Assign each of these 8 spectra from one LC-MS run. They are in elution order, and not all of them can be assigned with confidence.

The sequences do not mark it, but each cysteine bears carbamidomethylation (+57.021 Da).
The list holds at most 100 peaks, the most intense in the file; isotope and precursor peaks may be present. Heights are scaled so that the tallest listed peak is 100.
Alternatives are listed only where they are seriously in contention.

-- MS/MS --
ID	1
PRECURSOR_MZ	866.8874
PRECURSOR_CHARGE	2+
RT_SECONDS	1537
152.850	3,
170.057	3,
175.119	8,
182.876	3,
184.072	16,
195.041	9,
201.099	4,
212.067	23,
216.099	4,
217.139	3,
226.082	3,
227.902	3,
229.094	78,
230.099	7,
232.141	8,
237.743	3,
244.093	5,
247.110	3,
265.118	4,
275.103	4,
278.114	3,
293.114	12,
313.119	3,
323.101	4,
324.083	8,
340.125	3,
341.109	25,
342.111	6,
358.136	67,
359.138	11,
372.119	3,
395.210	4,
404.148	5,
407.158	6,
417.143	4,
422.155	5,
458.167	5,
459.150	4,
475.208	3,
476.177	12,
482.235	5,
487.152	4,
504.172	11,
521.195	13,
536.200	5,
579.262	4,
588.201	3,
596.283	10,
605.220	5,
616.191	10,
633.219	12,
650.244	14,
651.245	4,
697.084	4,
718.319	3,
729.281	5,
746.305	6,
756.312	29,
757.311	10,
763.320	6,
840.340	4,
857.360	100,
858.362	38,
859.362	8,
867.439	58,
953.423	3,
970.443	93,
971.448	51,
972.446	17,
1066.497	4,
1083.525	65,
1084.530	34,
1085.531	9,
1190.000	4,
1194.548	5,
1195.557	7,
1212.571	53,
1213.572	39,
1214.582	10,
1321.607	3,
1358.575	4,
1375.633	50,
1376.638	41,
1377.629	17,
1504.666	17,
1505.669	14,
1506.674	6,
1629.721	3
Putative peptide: NNEYEIITCNSYGR [firm]
Calculated mass: 1731.7522 Da
Peak identities:
857.360 y7
970.443 y8
229.094 b2
358.136 b3
1083.525 y9
1212.571 y10
971.448 y8 M+1
1375.633 y11
1376.638 y11 M+1
1213.572 y10 M+1
858.362 y7 M+1
1084.530 y9 M+1
756.312 y6
341.109 b3-NH3
212.067 b2-NH3
1504.666 y12
972.446 y8 M+2
1505.669 y12 M+1
650.244 b5
521.195 b4
293.114 internal EY
633.219 b5-NH3
359.138 b3 M+1
504.172 b4-NH3
757.311 y6 M+1
1214.582 y10 M+2
596.283 y5
1085.531 y9 M+2
859.362 y7 M+2
232.141 y2
175.119 y1
230.099 b2 M+1
1195.557 y10-H2O M+1
407.158 internal NEY
342.111 b3-NH3 M+1
763.320 b6
746.305 b6-NH3
1506.674 y12 M+2
1194.548 y10-H2O
482.235 y4
244.093 internal NE
422.155 internal EYE
536.200 internal NEYE
404.148 internal EYE-H2O
840.340 y7-NH3
1066.497 y9-NH3
216.099 internal NE-CO
201.099 a2
265.118 internal EY-CO
651.245 b5 M+1
275.103 internal EY-H2O
340.125 b3-H2O
226.082 internal NE-H2O
953.423 y8-NH3

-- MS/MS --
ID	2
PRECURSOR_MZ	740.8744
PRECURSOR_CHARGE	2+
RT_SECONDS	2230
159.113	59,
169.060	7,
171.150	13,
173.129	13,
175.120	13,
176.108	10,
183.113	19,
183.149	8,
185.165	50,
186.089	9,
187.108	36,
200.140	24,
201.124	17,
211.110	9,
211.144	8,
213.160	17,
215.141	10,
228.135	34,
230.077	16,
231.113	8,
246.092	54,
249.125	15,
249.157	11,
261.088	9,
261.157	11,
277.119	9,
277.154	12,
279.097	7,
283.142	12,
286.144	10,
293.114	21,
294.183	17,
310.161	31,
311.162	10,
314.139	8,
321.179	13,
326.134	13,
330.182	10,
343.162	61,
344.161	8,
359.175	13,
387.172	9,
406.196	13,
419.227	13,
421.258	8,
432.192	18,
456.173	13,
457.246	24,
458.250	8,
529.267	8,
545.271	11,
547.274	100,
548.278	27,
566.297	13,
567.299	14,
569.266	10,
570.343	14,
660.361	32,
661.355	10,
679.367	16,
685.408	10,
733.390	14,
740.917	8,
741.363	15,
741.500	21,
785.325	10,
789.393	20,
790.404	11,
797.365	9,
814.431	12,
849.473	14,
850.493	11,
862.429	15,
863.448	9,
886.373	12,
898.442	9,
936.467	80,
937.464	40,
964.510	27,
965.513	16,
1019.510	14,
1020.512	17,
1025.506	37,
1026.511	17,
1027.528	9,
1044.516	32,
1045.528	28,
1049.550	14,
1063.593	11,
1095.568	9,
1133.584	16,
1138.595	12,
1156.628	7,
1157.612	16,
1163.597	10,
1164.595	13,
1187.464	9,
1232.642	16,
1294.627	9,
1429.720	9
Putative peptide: SVMNIFELPESSK [firm]
Calculated mass: 1479.7279 Da
Peak identities:
547.274 y5
936.467 y8
159.113 a2
937.464 y8 M+1
187.108 b2
660.361 y6
548.278 y5 M+1
789.393 y7
432.192 b4
1049.550 y9
321.179 y3
1164.595 y10 M+1
359.175 internal MNI
545.271 b5
1163.597 y10
1294.627 y11
529.267 y5-H2O
Looks chimeric with: KLGGTIEDTEIVDGLIFTGNK (3+, m/z 740.73): y2 261.157, y4 419.227, y5 566.297, b8 814.431, y9 964.510, b11 1157.612

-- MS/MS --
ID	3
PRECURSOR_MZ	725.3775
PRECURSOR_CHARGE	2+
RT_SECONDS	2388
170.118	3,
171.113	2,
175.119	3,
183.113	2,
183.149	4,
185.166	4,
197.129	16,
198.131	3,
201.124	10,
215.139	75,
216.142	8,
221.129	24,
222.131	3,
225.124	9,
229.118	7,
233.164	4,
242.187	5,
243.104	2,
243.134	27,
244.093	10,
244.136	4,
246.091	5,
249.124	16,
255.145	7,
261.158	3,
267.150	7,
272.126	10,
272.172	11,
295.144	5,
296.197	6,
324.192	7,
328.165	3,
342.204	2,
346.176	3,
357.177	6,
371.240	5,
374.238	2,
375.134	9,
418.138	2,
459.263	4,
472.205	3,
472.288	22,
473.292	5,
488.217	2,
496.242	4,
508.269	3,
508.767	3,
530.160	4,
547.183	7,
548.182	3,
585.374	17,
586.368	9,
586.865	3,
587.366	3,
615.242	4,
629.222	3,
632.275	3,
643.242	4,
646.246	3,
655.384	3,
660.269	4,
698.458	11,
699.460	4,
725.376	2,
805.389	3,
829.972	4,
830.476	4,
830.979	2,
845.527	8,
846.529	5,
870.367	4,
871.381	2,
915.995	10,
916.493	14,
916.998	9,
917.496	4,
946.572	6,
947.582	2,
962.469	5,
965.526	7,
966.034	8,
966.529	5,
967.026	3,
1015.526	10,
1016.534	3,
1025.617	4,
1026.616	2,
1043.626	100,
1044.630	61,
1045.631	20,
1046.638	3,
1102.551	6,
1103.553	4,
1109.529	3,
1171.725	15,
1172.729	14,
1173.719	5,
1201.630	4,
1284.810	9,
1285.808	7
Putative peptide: TFVSPLSNFYFK [good]
Calculated mass: 1448.7340 Da
Peak identities:
221.129 a2
249.124 b2
1015.526 y8
1102.551 y9
1201.630 y10
1103.553 y9 M+1
1016.534 y8 M+1
508.269 y8 2+
222.131 a2 M+1
805.389 y6
508.767 y8 2+ M+1
725.376 precursor 2+
Looks chimeric with: ELVGDMNELKPTFLITVPR (3+, m/z 724.73): y1 175.119, b2 243.134, y2 272.172, b3 342.204, y3 371.240, y4 472.288, y5 585.374, y6 698.458, y7 845.527, y8 946.572, y9 1043.626, y10 1171.725, y11 1284.810

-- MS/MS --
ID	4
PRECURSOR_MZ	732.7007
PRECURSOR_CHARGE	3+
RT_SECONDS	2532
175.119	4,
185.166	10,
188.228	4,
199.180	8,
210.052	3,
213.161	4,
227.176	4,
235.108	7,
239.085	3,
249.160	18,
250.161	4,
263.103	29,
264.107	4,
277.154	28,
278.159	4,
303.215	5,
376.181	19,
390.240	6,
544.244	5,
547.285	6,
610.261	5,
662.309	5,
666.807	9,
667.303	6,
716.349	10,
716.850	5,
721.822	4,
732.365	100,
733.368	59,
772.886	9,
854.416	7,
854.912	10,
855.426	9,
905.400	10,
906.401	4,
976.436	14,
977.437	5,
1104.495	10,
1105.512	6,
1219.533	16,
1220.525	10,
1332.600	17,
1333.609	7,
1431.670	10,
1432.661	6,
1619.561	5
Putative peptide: FDLIYLVIDQANEDEDRK [firm]
Calculated mass: 2195.0746 Da
Peak identities:
263.103 b2
277.154 internal IY
249.160 internal IY-CO
1332.600 y11
1219.533 y10
976.436 y8
905.400 y7
1104.495 y9
185.166 internal LV-CO
854.912 y14 2+ M+1
1431.670 y12
716.349 y12 2+
666.807 y11 2+
772.886 y13 2+
199.180 internal LI-CO
235.108 a2
854.416 y14 2+
1333.609 y11 M+1
547.285 y4
390.240 internal LIY
667.303 y11 2+ M+1
303.215 y2
610.261 y10 2+
977.437 y8 M+1
662.309 y5
716.850 y12 2+ M+1
544.244 y9-NH3 2+
227.176 internal LI
906.401 y7 M+1
250.161 internal IY-CO M+1
264.107 b2 M+1
278.159 internal IY M+1
213.161 internal LV

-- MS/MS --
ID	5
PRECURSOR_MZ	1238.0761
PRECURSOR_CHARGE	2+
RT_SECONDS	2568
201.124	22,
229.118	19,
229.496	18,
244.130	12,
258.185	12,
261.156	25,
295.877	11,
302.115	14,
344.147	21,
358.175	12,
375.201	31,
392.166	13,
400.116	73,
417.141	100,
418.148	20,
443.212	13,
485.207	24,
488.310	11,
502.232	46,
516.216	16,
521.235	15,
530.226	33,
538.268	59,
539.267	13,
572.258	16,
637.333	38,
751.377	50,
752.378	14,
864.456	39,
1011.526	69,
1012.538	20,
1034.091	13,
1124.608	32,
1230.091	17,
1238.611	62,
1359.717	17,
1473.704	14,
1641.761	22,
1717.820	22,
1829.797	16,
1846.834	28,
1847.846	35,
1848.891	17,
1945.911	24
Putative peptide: WDDIVEEDDSFIFLNVYNNK [firm]
Calculated mass: 2474.1278 Da
Peak identities:
417.141 b3
1011.526 y8
538.268 y4
751.377 y6
502.232 a4
864.456 y7
637.333 y5
1847.846 y15 M+1
530.226 b4
1124.608 y9
375.201 y3
1846.834 y15
261.156 y2
1945.911 y16
201.124 internal DI-CO
1717.820 y14
344.147 internal DDI
418.148 b3 M+1
1012.538 y8 M+1
229.118 internal DI
1829.797 y15-NH3
521.235 y4-NH3
752.378 y6 M+1
302.115 b2
539.267 y4 M+1
443.212 internal DDIV
358.175 y3-NH3
244.130 y2-NH3

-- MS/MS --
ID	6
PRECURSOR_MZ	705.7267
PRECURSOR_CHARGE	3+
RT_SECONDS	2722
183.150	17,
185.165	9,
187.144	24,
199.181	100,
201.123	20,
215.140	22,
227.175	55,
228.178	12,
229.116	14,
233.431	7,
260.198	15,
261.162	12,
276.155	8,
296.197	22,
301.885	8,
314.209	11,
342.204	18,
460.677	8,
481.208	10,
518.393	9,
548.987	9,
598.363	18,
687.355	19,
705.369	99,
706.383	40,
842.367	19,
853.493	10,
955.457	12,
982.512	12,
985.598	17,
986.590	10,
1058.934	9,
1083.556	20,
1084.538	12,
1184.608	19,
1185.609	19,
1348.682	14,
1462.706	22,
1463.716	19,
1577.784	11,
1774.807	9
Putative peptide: IIVTLLDYTTEDVEHILK [good]
Calculated mass: 2114.1511 Da
Peak identities:
199.181 a2
227.175 b2
187.144 y3 2+
296.197 internal IVT-H2O
215.140 internal TL
1462.706 y12
1083.556 y9
201.123 internal VT
1184.608 y10
1463.716 y12 M+1
1185.609 y10 M+1
342.204 internal LLD
260.198 y2
229.116 internal LD
228.178 b2 M+1
982.512 y8
314.209 internal IVT
853.493 y7

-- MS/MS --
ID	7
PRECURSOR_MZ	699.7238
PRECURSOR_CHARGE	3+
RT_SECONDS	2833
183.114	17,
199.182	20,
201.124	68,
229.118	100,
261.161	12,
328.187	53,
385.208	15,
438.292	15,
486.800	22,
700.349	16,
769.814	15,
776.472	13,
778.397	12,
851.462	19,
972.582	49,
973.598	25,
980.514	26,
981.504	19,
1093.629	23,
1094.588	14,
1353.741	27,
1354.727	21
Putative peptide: IDTSTLLFILENYADLKK [tentative]
Peak identities:
229.118 b2
201.124 a2
1353.741 y11
980.514 y8
851.462 y7
261.161 internal LF

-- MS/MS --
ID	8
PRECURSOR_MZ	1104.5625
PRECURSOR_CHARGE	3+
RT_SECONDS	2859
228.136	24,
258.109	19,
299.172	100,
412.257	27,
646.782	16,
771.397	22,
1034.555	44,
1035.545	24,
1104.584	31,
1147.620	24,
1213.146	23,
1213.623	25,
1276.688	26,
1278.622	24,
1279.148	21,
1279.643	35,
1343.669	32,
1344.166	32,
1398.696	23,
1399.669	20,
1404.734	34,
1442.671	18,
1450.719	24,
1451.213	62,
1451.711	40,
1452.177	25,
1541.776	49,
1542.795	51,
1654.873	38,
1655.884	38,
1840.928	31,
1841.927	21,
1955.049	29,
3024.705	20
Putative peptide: AINLSQEMDNELLWLHEQITTTEINISR [good]
Calculated mass: 3310.6504 Da
Peak identities:
299.172 b3
1451.213 y24 2+ M+1
1541.776 y13
1034.555 y9
1451.711 y24 2+ M+2
1654.873 y14
1655.884 y14 M+1
1404.734 y12
1840.928 y15
412.257 b4
1450.719 y24 2+
228.136 internal IN
1278.622 y21 2+
1147.620 y10
1398.696 y23-NH3 2+
771.397 y13 2+
1841.927 y15 M+1
258.109 internal QE

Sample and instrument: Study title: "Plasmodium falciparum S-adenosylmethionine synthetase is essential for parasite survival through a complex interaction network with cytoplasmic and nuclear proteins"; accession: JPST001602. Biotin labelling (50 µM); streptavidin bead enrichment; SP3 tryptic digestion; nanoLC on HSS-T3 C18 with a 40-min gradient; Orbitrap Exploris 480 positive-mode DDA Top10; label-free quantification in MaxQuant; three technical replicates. Sample conditions: organism: Plasmodium falciparum; strain: NF54; extract: streptavidin pull-down of biotinylated proteins; method: nanoLC-MS/MS Orbitrap Exploris 480 DDA positive mode. The digestion used trypsin. MS/MS fragmentation: HCD.